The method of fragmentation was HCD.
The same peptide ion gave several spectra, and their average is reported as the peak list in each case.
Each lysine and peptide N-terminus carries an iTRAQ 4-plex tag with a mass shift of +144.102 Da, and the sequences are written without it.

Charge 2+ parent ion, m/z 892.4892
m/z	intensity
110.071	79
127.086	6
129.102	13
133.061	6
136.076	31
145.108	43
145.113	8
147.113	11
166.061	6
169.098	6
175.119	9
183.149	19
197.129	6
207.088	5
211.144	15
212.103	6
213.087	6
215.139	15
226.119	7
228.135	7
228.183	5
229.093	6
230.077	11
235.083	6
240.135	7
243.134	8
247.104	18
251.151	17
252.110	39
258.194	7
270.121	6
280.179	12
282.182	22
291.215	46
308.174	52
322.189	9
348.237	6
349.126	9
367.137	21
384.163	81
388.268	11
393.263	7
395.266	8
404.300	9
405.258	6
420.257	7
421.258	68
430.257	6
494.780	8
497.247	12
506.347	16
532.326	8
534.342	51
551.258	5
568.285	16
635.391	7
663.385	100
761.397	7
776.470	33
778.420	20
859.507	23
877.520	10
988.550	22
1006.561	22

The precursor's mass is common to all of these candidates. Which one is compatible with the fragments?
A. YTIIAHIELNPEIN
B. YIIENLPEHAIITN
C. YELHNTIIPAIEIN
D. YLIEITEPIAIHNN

D, namely YLIEITEPIAIHNN.

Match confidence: high
Annotated peaks: 110.071 imm(H); 133.061 y1; 136.076 imm(Y); 145.108 cleaved tag; 183.149 int PI-CO; 197.129 int IT-H2O; 211.144 int PI; 215.139 int IT; 229.093 y2-H2O; 230.077 y2-NH3; 243.134 int IE; 247.104 y2; 251.151 int IH; 252.110 int HN; 280.179 a1; 282.182 int PIA; 308.174 b1; 322.189 int AIH; 367.137 y3-NH3; 384.163 y3; 393.263 a2; 395.266 int PIAI; 421.258 b2; 497.247 y4; 506.347 a3; 532.326 int PIAIH; 534.342 b3; 551.258 y5-NH3; 568.285 y5; 635.391 a4; 663.385 b4; 761.397 y7-NH3; 776.470 b5; 778.420 y7; 859.507 b6-H2O; 877.520 b6; 988.550 b7-H2O; 1006.561 b7